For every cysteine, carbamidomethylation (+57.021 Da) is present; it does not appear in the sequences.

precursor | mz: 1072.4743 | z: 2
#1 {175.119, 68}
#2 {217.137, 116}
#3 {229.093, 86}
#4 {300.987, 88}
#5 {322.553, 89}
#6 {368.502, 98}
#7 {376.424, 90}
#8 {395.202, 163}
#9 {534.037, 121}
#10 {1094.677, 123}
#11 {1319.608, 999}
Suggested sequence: MLGGSSYEPNEENPMLGYR
Confidence in the match: 60%
Observed mass: 2142.934 Da
Identified fragments: y1 at 175.12; a2 at 217.14; y3 at 395.20; y11 at 1319.61

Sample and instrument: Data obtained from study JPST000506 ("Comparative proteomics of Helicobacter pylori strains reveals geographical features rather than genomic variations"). Sample conditions: organism: Helicobacter pylori. The proteins were cleaved with trypsin.